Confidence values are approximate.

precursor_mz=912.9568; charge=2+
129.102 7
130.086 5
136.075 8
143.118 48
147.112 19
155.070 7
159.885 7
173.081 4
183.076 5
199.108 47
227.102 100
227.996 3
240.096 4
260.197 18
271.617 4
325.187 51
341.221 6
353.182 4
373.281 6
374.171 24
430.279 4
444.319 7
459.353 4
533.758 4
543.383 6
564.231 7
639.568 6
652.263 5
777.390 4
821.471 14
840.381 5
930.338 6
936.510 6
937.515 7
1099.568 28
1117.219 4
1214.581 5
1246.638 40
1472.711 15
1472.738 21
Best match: [Glu->pyro-Glu]-EAGIPEFYDYDVALIK
Certainty: 70%
Ions assigned: {"y1": 147.112, "y2": 260.197, "y3": 373.281, "y4": 444.319, "y5": 543.383, "y7": 821.471, "y8": 936.510, "y9": 1099.568, "y10": 1246.638, "y12": 1472.738, "b2": 183.076, "b3": 240.096, "b4": 353.182, "y1-H2O": 129.102, "y1-NH3": 130.086, "a4": 325.187, "internal PEF": 374.171, "internal PEFYD": 652.263, "imm. Y": 136.075, "y8 M+1": 937.515}

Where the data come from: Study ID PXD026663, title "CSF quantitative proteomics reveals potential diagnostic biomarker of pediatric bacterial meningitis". The material is from Homo sapiens. The sample: material: cerebrospinal fluid. The peptides come from proteins digested with trypsin. The instrument used was Q Exactive. The peak lists were processed by MaxQuant, which moves fragments of known charge to their 1+ m/z.